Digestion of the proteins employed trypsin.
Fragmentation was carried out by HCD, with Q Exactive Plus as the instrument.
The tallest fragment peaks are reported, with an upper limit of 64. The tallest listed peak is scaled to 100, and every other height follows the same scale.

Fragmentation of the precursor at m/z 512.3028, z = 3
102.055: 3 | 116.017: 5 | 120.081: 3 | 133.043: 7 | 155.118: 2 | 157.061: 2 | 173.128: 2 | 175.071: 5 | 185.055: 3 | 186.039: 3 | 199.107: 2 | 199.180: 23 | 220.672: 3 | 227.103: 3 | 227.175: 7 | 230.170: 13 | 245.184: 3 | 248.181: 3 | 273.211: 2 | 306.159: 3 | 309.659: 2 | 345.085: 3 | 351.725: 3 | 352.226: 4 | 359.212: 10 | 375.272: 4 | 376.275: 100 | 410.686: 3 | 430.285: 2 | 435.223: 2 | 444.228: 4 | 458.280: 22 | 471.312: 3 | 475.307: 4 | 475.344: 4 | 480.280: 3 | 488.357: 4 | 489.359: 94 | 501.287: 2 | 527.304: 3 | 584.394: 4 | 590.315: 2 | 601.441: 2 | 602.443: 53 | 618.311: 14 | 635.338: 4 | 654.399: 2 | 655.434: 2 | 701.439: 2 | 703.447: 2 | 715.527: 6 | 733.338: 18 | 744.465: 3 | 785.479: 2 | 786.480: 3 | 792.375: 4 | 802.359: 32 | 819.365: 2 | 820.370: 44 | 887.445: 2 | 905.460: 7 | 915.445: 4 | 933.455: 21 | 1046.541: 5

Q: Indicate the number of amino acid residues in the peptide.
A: 9 amino acid residues.

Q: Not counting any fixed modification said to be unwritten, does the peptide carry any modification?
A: Yes, report a TMT 6/10/11-plex tag on the N-terminus, carbamidomethylation on C3, deamidation on N4 and a TMT 6/10/11-plex tag on K9.

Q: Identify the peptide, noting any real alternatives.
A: (tmt)-EVC(cam)N(deam)SILIK(tmt) (0.99)

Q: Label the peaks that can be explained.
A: 102.055 = immonium E, 133.043 = immonium C(cam), 199.180 = int. IL-CO, 227.175 = int. IL, 230.170 = cleaved tag, 245.184 = y2++, 359.212 = b1, 376.275 = y1, 430.285 = a2, 458.280 = b2, 489.359 = y2, 590.315 = a3, 602.443 = y3, 618.311 = b3, 715.527 = y4, 733.338 = b4, 792.375 = a5, 802.359 = b5-H2O, 820.370 = b5, 905.460 = a6, 915.445 = b6-H2O, 933.455 = b6, 1046.541 = b7

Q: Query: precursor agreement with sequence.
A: The theoretical m/z is 512.3020, which gives an error of +1.5 ppm.

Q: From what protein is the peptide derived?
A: Enolase (eno, A0A6P1ZJP1), residues 329 to 337.

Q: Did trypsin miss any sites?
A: None.

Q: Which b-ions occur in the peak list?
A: b1, b2, b3, b4, b5, b6 and b7.